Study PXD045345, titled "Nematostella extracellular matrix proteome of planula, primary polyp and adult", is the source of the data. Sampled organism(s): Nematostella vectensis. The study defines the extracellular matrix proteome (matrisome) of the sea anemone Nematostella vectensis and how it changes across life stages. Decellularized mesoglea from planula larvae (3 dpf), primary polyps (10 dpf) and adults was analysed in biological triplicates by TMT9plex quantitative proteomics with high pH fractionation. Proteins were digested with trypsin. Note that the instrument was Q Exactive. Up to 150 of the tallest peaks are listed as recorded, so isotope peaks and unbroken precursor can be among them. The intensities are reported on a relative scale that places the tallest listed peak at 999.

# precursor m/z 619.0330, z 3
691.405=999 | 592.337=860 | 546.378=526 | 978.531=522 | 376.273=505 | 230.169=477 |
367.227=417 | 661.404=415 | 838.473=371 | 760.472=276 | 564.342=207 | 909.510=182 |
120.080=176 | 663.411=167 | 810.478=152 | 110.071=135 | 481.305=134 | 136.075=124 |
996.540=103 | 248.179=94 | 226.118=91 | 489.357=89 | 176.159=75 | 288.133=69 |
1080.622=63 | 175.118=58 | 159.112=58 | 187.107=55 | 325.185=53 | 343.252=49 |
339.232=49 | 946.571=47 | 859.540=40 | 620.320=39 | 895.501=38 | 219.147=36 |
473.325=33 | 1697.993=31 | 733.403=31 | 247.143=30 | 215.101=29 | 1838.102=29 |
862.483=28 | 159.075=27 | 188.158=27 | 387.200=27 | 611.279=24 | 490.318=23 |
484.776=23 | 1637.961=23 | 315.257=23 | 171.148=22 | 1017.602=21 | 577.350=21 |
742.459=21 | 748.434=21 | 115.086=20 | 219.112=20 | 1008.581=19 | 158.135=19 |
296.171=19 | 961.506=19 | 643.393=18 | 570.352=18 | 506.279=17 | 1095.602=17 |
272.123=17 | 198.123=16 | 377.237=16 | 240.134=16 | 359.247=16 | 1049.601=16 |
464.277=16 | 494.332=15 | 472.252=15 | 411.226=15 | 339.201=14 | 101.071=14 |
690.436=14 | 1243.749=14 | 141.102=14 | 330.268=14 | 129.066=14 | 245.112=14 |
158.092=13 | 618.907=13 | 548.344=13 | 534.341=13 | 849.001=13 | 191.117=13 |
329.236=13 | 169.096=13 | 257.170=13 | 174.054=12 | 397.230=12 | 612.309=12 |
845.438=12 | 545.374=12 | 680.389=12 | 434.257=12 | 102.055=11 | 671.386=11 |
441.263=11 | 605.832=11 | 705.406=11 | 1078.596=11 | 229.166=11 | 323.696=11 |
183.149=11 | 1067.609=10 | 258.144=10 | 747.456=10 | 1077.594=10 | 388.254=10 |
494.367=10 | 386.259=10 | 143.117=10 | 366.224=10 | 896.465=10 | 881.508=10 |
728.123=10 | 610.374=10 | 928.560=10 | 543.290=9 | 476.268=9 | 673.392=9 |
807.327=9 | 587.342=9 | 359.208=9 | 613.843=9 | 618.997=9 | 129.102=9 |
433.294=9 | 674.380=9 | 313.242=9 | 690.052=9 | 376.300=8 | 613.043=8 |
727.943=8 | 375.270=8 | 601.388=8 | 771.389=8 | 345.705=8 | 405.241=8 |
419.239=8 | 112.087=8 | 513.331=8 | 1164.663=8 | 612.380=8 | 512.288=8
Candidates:
- [TMT6plex]-HPQVFASVVDGLK[TMT6plex]	0.99
Modified residues: a TMT 6/10/11-plex tag on the N-terminus and a TMT 6/10/11-plex tag on K13; Calculated mass: 1854.0769 Da; Matched intensity: 79%; Protein's organism: Nematostella vectensis; Precursor neutral mass: 1854.077 Da; Order not shown by the fragments: none
Explained peaks: 691.405 b4+, 592.337 b3+, 546.378 y3+, 978.531 b7-H2O+, 376.273 y1+, 230.169 whole tag, 367.227 b1+, 661.404 y4+, 838.473 b5+, 760.472 y5+, 564.342 a3+, 909.510 b6+, 120.080 imm. F, 663.411 a4+, 810.478 a5+, 110.071 imm. H, 996.540 b7+, 226.118 int. PQ, 489.357 y2+, 159.112 int. SV-CO, 187.107 int. SV, 325.185 int. PQV, 339.232 a1+, 946.571 y7+, 859.540 y6+, 219.147 int. VF-CO, 247.143 int. VF, 215.101 int. VD, 159.075 int. AS, 1017.602 y8+, 742.459 y5-H2O+, 219.112 int. FA, 643.393 y4-H2O+, 1095.602 b8+, 272.123 int. VDG, 198.123 int. PQ-CO, 240.134 int. ASV-H2O, 359.247 y1-NH3+, 464.277 b2+, 472.252 int. PQVF, 411.226 b5-NH3++, 101.071 imm. Q, 191.117 int. FA-CO, 169.096 int. SV-H2O, 1078.596 b8-H2O+ isotope, 1067.609 a8+, 258.144 int. ASV, 1077.594 b8-H2O+, 881.508 a6+, 928.560 y7-H2O+, 543.290 int. PQVFA, 673.392 b4-H2O+, 674.380 b4-NH3+